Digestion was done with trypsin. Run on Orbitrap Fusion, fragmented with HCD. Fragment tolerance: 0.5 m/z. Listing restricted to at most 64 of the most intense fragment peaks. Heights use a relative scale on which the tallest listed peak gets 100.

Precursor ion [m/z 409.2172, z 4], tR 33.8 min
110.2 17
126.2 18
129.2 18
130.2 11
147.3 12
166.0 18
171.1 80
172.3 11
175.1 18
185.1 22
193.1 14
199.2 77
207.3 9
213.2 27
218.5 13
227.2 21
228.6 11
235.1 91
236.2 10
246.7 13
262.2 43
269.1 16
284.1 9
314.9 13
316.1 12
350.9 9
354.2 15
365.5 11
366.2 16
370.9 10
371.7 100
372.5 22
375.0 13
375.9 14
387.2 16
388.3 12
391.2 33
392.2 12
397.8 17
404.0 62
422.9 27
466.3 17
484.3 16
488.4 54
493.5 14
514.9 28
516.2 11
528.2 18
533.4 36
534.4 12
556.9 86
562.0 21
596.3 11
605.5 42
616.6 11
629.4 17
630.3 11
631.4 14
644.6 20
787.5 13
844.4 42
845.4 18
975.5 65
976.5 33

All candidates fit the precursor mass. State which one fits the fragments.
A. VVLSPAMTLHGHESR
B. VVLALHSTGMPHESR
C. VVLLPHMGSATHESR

C. Matching b and y ions: 6 for A, 5 for B and 17 for C.

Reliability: 0.99
Explained peaks: 110.2: imm H, 171.1: a2, 175.1: y1, 199.2: b2, 262.2: y2, 350.9: y6++, 371.7: y10+++, 391.2: y3, 392.2: y3 iso1, 404.0: y11+++, 422.9: y8++, 488.4: y9++, 528.2: y4, 556.9: y10++, 605.5: y11++, 629.4: y5, 631.4: a6, 787.5: y7, 844.4: y8, 845.4: y8 iso1, 975.5: y9, 976.5: y9 iso1